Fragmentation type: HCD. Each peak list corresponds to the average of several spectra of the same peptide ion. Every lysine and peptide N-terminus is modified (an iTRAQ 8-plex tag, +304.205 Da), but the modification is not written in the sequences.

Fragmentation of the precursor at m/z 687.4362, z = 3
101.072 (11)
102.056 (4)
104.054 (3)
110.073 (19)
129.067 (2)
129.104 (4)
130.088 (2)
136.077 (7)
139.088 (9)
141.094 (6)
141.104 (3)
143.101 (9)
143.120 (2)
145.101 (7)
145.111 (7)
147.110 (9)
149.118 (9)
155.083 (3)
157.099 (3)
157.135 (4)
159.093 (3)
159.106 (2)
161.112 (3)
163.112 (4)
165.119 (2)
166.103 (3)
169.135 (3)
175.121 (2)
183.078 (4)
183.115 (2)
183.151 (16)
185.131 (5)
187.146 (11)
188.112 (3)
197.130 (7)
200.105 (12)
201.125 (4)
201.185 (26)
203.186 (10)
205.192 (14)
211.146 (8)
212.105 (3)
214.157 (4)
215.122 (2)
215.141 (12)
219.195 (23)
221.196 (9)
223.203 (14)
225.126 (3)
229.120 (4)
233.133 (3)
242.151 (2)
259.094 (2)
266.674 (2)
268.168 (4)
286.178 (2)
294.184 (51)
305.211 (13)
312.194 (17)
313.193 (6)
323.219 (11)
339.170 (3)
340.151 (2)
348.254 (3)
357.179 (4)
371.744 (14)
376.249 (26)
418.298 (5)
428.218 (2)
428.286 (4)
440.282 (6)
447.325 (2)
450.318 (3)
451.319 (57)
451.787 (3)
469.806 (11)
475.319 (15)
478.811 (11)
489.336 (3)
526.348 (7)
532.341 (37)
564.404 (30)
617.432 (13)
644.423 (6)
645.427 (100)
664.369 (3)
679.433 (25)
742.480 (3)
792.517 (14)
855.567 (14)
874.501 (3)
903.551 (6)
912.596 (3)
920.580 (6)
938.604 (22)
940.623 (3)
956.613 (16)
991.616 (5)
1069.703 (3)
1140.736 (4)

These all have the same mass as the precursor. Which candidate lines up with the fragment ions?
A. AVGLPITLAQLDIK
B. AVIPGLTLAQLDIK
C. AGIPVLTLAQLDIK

A
Matched b and y fragment ions: 15 for A, 13 for B and 12 for C.

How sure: 99%
Ion assignments: 451.32 y1, 564.40 y2, 679.43 y3, 792.52 y4, 920.58 y5, 991.62 y6, 376.25 b1, 475.32 b2, 532.34 b3, 645.43 b4, 742.48 b5, 855.57 b6, 956.61 b7, 1069.70 b8, 1140.74 b9, 903.55 y5-NH3, 451.79 y5-H2O(2+), 938.60 b7-H2O, 348.25 a1, 447.33 a2, 617.43 a4, 129.10 int. VG-CO, 157.10 int. VG, 157.14 int. LA-CO, 183.15 int. LP-CO, 185.13 int. LA, 187.15 int. IT-CO, 197.13 int. IT-H2O, 200.11 int. AQ, 201.13 int. LD-CO, 211.15 int. LP, 214.16 int. QL-CO, 215.14 int. IT, 229.12 int. LD, 242.15 int. QL, 268.17 int. GLP, 286.18 int. TLA, 294.18 int. PIT-H2O, 312.19 int. PIT, 313.19 int. LAQ, 357.18 int. QLD, 428.22 int. AQLD, 101.07 Imm-Q, 305.21 intact tag